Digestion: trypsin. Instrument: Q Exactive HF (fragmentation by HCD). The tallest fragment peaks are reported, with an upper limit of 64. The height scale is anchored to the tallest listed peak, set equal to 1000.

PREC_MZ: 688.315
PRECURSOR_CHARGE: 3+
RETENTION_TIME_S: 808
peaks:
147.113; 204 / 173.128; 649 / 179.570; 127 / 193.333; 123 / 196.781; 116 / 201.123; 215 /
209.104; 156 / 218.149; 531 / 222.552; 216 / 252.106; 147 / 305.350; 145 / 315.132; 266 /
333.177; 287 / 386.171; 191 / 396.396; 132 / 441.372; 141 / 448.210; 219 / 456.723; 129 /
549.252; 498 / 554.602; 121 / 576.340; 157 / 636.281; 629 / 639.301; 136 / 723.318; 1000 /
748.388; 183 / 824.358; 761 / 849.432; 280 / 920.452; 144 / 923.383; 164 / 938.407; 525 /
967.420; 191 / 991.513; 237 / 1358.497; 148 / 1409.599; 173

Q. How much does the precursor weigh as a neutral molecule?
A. (m/z − 1.00728) × 3 = 2061.923 Da.

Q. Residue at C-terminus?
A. K = lysine.

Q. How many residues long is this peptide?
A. 20 residues.

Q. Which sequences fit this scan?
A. LSSSAAHNTQQNTSSTDDAK 0.99

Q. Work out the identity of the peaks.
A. {"147.113": "y1+", "173.128": "a2+", "201.123": "b2+", "209.104": "internal AH", "218.149": "y2+", "333.177": "y3+", "448.210": "y4+", "549.252": "y5+", "636.281": "y6+", "723.318": "y7+", "824.358": "y8+", "923.383": "b18++", "938.407": "y9+", "1409.599": "y13+"}

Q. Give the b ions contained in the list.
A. b2 and b18.